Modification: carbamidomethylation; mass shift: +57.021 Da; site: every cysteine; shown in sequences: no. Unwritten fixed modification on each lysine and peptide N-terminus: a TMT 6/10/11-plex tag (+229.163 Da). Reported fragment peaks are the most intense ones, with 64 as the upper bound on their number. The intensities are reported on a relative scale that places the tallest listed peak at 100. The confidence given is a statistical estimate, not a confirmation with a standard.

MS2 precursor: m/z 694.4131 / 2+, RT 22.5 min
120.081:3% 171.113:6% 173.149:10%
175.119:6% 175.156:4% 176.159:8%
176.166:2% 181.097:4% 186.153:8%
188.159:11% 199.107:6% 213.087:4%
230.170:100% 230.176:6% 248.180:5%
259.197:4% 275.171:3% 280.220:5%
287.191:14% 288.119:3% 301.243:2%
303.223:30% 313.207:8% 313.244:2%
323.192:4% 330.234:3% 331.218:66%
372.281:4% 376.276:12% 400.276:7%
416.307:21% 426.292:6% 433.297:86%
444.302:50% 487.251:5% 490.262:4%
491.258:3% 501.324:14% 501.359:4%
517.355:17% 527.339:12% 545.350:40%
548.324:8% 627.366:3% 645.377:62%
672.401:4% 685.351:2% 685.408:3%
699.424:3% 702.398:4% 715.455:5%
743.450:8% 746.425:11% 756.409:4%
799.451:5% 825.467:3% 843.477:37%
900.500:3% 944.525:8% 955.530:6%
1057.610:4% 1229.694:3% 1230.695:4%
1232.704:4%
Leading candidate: TLTPTPDGK
Certainty: confident, 99%
Chemical formula: C56[13C]8H108N12[15N]2O19; Calculated monoisotopic mass: 1386.8124 Da; Precursor mass error: -0.6 ppm; Share of listed intensity explained: 77%; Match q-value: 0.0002; Source protein: Rho guanine nucleotide exchange factor 1 (Arhgef1, Q9Z1I6); Species: Rattus norvegicus
Interpreted peaks:
171.113 TP-28 internal
181.097 TP-18 internal
199.107 TP internal
213.087 PD internal
230.170 whole tag
303.223 a1
323.192 y4^2
331.218 b1
376.276 y1
416.307 a2
426.292 b2-18
433.297 y2
444.302 b2
517.355 a3
527.339 b3-18
545.350 b3
548.324 y3
627.366 y4-18
645.377 y4
685.408 parent-18^2
715.455 a5
743.450 b5
746.425 y5
825.467 y6-18
843.477 y6
944.525 y7
955.530 b7
1057.610 y8

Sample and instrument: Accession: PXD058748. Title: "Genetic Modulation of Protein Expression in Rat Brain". This sample is of Rattus norvegicus origin. Recorded for this sample: material: whole brain. Proteolysis was carried out with trypsin. The fragmentation method was HCD, and the measurements were made on Orbitrap Fusion.